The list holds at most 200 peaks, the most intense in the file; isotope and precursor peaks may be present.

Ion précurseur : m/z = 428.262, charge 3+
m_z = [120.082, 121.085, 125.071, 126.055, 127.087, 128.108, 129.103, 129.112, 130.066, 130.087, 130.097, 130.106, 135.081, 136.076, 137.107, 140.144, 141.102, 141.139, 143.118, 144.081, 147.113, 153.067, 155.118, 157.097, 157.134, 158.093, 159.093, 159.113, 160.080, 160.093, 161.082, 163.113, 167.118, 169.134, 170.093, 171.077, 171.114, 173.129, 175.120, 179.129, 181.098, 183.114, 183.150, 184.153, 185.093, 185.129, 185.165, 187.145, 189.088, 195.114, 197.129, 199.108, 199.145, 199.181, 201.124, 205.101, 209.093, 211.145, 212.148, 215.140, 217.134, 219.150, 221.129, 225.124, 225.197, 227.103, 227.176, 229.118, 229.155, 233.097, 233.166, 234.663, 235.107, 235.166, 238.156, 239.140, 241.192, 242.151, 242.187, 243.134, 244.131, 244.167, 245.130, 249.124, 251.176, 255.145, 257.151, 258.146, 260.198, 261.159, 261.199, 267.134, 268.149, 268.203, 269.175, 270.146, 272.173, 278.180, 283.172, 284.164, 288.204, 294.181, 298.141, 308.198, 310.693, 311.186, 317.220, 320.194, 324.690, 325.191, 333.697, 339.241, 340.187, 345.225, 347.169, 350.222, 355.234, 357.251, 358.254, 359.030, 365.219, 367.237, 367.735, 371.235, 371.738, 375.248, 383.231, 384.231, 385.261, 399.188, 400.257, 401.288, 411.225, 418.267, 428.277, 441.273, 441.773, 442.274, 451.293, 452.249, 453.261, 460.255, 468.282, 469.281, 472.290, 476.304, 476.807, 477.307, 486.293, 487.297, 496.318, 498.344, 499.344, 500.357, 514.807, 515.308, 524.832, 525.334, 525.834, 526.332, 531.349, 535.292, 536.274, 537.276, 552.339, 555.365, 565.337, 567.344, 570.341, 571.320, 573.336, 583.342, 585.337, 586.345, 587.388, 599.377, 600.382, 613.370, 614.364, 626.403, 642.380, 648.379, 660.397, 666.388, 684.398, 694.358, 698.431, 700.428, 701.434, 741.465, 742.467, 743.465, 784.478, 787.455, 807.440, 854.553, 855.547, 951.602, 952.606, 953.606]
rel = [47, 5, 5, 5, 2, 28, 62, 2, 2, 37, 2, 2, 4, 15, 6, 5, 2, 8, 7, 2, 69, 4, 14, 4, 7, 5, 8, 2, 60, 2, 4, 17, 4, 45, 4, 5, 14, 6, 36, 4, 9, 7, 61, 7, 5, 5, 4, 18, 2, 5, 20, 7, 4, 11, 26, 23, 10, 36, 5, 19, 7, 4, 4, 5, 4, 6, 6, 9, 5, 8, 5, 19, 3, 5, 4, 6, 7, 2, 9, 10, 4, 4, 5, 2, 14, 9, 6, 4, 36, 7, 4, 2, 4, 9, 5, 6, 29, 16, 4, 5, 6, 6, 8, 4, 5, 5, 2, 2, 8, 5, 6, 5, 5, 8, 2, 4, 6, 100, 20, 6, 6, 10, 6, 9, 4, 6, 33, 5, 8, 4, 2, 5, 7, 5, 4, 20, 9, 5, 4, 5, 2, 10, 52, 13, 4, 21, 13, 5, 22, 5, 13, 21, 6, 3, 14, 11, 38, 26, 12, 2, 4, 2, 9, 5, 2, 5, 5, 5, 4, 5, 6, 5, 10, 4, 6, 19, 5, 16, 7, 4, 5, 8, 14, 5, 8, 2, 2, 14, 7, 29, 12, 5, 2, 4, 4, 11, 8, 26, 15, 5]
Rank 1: (+26.02)-IKDLSTIEPLK
ID confidence: 45%
Runners-up: (+26.02)-LKDISTLEPLK - 45%
Precursor neutral mass: 1281.764 Da
Peak annotations (first sequence): y_1-H2O = 129.103, y_1-NH3 = 130.087, y_1 = 147.113, y_3²⁺ = 179.129, b_3-H2O²⁺ = 183.114, y_2-H2O = 242.187, b_2-NH3 = 251.176, y_2 = 260.198, y_2 13C = 261.199, b_2 = 268.203, b_5-H2O²⁺ = 283.172, b_6-H2O²⁺ = 333.697, y_3-H2O = 339.241, internal IEP = 340.187, a_3 = 355.234, y_3 = 357.251, y_3 13C = 358.254, b_3-H2O = 365.219, b_3 = 383.231, b_3 13C = 384.231, y_4-H2O = 468.282, y_4-H2O 13C = 469.281, y_4 = 486.293, y_4 13C = 487.297, b_4 = 496.318, b_5-H2O = 565.337, b_5 = 583.342, y_5 = 599.377, y_5 13C = 600.382, b_6-H2O = 666.388, b_6 = 684.398, y_6 = 700.428, y_6 13C = 701.434, y_7 = 787.455

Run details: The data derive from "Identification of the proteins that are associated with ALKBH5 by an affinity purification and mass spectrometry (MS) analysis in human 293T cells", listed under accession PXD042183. The sample was taken from Homo sapiens. Sample details: strain: HEK293T; material: nuclear extract; genotype: overexpression of HA-tagged ALKBH5; treatment: anti-HA affinity purification (bait HA-ALKBH5); medium: DMEM with 10% fetal bovine serum; extract: anti-HA immunoprecipitate, in-gel. Proteolytic enzyme: trypsin. Spectra from Q Exactive, fragmentation method HCD.